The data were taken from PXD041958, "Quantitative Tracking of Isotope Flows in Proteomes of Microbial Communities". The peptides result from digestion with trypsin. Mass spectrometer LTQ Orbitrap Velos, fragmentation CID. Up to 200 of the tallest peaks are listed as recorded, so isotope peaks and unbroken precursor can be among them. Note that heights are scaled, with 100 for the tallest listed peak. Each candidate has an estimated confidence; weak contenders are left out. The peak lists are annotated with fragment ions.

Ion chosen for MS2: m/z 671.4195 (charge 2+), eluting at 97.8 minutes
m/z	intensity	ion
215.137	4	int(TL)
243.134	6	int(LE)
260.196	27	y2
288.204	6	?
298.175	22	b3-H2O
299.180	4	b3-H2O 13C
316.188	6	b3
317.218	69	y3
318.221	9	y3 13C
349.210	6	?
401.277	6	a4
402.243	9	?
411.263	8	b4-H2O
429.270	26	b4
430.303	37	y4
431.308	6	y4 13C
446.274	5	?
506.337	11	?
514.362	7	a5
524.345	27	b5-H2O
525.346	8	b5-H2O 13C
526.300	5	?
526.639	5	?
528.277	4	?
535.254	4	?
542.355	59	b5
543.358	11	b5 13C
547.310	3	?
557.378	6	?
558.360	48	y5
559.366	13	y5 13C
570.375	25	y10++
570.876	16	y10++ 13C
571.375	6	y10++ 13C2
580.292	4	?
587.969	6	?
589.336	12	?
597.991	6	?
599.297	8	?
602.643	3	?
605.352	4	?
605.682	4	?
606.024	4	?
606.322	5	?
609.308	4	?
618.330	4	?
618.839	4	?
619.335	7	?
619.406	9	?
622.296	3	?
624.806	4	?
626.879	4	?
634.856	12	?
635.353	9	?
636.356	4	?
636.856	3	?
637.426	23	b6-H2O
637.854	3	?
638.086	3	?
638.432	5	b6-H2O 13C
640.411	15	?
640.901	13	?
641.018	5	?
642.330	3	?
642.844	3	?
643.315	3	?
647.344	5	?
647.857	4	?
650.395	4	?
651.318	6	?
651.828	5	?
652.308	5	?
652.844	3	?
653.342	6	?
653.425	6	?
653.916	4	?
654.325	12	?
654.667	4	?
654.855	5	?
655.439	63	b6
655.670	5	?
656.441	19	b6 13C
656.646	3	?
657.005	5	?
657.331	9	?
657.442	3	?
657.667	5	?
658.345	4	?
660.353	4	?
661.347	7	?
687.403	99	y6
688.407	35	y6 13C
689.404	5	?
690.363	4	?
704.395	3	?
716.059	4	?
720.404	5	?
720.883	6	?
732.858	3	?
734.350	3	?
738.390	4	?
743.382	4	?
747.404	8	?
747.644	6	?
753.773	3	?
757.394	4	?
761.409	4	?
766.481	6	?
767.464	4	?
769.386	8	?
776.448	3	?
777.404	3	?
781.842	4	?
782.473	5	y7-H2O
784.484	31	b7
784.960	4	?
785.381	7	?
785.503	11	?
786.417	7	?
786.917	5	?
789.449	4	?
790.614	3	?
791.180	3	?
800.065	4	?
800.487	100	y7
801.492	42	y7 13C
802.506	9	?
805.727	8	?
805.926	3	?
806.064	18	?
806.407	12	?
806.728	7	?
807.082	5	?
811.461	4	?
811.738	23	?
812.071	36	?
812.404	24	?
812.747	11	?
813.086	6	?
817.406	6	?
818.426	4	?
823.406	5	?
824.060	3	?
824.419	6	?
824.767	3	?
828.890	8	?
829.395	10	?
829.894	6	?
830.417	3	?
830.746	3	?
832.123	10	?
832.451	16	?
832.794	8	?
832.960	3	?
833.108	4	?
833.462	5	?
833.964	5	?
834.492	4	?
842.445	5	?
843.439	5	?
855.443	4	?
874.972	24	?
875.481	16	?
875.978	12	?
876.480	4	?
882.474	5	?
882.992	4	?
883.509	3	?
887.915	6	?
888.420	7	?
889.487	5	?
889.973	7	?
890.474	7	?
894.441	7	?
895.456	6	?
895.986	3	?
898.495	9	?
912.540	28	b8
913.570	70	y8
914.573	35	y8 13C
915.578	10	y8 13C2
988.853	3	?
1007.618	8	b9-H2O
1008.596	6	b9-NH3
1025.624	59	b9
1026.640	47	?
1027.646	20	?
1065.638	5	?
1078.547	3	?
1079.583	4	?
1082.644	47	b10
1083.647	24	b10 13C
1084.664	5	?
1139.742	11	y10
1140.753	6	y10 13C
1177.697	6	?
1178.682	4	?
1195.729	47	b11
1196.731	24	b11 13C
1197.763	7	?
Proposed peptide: TTLLLLEQLGLK
Reliability: 0.99
Other possibilities: -
Modifications: none
Precursor error: -2.6 ppm
Explained intensity: 55%